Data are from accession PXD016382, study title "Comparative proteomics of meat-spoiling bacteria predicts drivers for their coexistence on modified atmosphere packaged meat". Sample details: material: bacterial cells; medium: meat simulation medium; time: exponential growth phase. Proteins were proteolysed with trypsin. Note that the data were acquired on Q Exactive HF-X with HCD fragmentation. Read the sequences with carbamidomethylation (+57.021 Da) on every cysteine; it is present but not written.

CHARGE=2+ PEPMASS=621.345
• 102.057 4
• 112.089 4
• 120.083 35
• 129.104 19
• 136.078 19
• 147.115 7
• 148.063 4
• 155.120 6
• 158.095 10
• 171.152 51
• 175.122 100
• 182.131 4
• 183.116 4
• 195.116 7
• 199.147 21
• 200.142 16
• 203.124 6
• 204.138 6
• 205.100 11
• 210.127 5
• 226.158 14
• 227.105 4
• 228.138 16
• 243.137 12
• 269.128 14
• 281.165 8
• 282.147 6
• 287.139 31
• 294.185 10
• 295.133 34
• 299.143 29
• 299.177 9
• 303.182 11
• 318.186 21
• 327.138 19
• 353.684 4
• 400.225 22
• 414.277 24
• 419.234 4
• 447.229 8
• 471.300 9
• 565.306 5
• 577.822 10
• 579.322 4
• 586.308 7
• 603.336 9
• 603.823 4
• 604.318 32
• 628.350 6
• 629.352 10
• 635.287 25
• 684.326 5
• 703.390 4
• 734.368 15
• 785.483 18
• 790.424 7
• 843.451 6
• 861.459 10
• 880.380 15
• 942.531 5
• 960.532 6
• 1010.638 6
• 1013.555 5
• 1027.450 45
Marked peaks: nothing assigned
ID: no reliable match
Neutral mass: 1240.675 Da